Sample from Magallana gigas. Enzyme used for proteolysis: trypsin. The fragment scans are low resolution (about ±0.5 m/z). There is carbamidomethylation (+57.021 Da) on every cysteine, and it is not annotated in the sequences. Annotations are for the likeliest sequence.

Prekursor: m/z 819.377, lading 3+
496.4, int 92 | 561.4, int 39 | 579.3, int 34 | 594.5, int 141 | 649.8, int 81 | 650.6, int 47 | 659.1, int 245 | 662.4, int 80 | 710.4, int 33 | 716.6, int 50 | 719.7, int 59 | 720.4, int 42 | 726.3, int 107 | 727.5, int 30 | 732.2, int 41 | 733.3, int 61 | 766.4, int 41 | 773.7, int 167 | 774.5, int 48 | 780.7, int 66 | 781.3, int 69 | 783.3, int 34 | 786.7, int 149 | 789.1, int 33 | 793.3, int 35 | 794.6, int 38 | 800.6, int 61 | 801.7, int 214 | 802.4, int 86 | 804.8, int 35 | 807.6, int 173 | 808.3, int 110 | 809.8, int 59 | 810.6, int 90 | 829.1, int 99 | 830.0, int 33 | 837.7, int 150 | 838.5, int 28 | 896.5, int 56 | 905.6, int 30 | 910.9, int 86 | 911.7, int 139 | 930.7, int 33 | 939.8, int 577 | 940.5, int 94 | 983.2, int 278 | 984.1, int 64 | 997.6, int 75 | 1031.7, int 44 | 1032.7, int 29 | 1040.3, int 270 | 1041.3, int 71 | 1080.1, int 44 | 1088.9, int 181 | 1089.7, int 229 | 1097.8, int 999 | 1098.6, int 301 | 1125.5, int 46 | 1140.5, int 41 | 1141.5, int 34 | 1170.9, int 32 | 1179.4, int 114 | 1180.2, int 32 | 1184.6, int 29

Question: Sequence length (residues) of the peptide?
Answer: 21 amino acid residues.

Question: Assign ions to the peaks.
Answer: 496.4 [y8^2+], 594.5 [y10^2+], 659.1 [y11^2+], 773.7 [y13^2+], 837.7 [y14^2+], 910.9 [y15^2+], 939.8 [y16^2+], 983.2 [y17^2+], 1040.3 [y18^2+], 1097.8 [y19^2+], 1179.4 [y20^2+], 786.7 [y20^3+], 579.3 [b5], 783.3 [b7], 1140.5 [b10], 733.3 [b13^2+], 720.4 [y6-18], 1141.5 [b10 13C]

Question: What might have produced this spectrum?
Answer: VYDNSGFQNDEPVPREPMYAK
Match confidence: 99%

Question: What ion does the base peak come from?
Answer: m/z 1097.8 is due to y19^2+, that is, the last 19 residues (DNSGFQNDEPVPREPMYAK), charge 2+.

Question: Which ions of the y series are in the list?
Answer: y8, y10, y11, y13, y14, y15, y16, y17, y18, y19 and y20.